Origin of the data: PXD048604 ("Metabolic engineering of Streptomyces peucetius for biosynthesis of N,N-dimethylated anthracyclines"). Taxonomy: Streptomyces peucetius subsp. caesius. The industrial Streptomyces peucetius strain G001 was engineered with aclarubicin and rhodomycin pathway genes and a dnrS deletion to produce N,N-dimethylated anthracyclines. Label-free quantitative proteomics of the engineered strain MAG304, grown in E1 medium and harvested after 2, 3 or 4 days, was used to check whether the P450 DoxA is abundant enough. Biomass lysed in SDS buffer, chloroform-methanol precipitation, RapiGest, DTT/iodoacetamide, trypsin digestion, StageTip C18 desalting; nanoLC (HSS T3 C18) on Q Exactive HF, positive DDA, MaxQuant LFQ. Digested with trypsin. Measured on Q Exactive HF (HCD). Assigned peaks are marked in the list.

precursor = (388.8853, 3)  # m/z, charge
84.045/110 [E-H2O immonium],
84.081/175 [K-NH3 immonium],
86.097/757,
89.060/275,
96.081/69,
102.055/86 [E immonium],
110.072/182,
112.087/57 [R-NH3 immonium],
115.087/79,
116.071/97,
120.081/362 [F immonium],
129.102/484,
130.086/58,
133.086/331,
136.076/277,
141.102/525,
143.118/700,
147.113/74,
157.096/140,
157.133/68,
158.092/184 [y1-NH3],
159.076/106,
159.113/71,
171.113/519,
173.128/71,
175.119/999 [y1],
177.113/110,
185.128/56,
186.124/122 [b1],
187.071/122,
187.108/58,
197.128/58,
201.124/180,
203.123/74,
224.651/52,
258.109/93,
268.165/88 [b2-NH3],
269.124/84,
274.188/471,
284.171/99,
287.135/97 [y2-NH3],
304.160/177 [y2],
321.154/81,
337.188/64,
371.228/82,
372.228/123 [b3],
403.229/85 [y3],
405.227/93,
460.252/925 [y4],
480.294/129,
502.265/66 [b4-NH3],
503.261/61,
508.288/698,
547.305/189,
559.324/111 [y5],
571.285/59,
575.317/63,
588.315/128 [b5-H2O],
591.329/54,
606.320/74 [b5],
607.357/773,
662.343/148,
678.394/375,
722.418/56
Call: (+57.02)-KVSFSVGVER
ID confidence: low, 60%
Other candidates: K(+57.02)VSFSVGVER, very low, 25%
Protein match: Large ribosomal subunit protein bL19 (rplS, A0ABY6ICF9) | Organism: Streptomyces peucetius